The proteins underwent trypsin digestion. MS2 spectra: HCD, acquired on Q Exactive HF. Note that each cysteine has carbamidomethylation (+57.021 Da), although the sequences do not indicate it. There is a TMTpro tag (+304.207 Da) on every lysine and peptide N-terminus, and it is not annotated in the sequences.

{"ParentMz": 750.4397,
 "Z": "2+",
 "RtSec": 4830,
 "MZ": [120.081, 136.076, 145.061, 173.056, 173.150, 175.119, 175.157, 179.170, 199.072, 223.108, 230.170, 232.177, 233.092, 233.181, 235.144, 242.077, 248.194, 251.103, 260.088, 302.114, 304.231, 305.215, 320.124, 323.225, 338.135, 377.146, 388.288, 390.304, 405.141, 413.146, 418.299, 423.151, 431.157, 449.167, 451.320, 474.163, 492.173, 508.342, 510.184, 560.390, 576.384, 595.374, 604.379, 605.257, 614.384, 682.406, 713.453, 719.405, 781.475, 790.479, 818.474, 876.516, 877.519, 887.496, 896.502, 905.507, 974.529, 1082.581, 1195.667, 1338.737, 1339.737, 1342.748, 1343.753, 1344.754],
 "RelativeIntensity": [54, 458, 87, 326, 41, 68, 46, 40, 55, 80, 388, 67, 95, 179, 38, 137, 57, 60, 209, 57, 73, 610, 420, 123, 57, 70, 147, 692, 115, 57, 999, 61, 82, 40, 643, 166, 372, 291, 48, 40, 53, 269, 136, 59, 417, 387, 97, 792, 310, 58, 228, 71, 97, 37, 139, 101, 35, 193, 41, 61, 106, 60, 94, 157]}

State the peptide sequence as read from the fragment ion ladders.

The precursor at m/z 750.4397 with charge 2+ has a neutral mass of 1498.865 Da.

y-ion series, C-terminus onward, starting at 19.018 (water plus a proton):
y1 451.320: +432.302 = K(+304.21)
y2 508.342: +57.022 = G
y3 595.374: +87.032 = S
y4 682.406: +87.032 = S
y5 781.475: +99.069 = V
y6 896.502: +115.027 = D
y7 1082.581: +186.079 = W
Whole peptide (MH+) minus the last y ion: 417.29 = L/I with the terminal +304.21

b-ion ladder, read starting at the N-terminus, from a single proton (1.007):
b1 418.299: +417.292 = L/I with the terminal +304.21
b2 604.379: +186.080 = W
b3 719.405: +115.026 = D
b4 818.474: +99.069 = V
b5 905.507: +87.033 = S
Gap between the last b ion and the whole peptide (MH+, less water): 576.35 = an open gap

The match is IWDVSSGK (calculated mass 1498.864 Da). The masses do not tell L from I, so that choice is not read from the ladders.

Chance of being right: 0.99
Fragment assignments: 451.320 = y1; 508.342 = y2; 595.374 = y3; 682.406 = y4; 781.475 = y5; 896.502 = y6; 1082.581 = y7; 418.299 = b1; 604.379 = b2; 719.405 = b3; 818.474 = b4; 905.507 = b5; 887.496 = b5-18; 974.529 = b6-18; 390.304 = a1; 576.384 = a2; 790.479 = a4; 145.061 = internal SG; 302.114 = internal WD; 305.215 = cleaved tag